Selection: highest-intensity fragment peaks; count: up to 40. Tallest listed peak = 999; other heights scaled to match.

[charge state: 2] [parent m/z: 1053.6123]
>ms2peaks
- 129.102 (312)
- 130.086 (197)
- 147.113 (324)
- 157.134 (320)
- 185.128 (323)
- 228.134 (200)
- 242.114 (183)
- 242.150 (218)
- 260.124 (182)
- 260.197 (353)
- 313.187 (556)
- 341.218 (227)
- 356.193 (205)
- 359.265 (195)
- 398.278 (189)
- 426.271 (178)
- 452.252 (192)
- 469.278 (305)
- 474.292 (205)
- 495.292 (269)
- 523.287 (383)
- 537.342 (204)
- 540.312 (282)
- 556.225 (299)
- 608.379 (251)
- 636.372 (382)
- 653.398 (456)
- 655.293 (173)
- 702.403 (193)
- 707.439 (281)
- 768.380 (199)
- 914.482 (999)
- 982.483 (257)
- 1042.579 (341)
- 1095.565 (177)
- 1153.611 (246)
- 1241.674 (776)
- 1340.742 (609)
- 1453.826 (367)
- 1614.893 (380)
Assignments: 147.113 y1 +K; 260.197 y2 +L; 359.265 y3 +V; 474.292 y4 +D; 702.403 y6 +EV; 914.482 y8 +PD; 1042.579 y9 +K; 1241.674 y11 +AQ; 1340.742 y12 +V; 1453.826 y13 +L; 185.128 b2 +AI; 313.187 b4 +AG; 426.271 b5 +L; 540.312 b6 +N; 653.398 b7 +L; 129.102 y1-H2O; 130.086 y1-NH3; 1153.611 y10-NH3; 523.287 b6-NH3; 636.372 b7-NH3; 157.134 a2; 398.278 a5; 228.134 int LN; 242.150 int IAG; 341.218 int LNL; 356.193 int AGLN; 556.225 int PDEVD; 655.293 int PDEVDV
Likeliest peptide: AIAGLNLLVAQKPDEVDVLK, probability 99%
Modified residues: none | Elemental formula: C95H164N24O29 | Calculated monoisotopic mass: 2105.2096 Da | Bonds covered: 14 of 19 | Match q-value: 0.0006 | Order not shown by the fragments: A1-I2, A3-G4, A10-Q11, P13-D14, E15-V16

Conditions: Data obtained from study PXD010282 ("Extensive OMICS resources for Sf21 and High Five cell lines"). The study's record names Spodoptera frugiperda and Trichoplusia ni. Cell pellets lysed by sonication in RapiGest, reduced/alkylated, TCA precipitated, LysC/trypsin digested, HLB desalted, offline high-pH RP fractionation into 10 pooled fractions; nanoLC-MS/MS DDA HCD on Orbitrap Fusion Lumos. Experimental condition: strain: Sf21; material: cells; extract: tryptic peptides, high pH reversed-phase prefractionated; method: MaxQuant Andromeda peak list, HCD FTMS. Proteolysis was carried out with trypsin. The peak lists were processed by MaxQuant, which moves fragments of known charge to their 1+ m/z.